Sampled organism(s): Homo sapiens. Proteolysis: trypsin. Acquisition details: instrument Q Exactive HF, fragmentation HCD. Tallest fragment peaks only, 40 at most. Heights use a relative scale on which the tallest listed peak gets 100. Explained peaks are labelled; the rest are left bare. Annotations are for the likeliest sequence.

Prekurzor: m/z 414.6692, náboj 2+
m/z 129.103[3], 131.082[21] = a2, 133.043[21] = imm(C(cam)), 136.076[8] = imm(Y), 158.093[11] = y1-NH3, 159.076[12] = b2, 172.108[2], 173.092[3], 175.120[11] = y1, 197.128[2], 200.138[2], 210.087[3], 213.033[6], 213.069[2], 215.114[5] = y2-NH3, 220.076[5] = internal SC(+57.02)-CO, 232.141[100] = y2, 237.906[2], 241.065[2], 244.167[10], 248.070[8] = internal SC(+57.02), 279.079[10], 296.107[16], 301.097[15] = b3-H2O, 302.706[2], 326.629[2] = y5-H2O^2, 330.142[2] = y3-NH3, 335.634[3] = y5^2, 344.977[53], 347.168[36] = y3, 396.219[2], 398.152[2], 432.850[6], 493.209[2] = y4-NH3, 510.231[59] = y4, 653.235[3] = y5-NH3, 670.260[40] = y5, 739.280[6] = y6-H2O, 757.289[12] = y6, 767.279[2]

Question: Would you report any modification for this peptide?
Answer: Yes, report carbamidomethylation on C3.

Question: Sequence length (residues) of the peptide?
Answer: Length: 7 residues.

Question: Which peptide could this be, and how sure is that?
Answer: ASC(+57.02)YDGR (99%)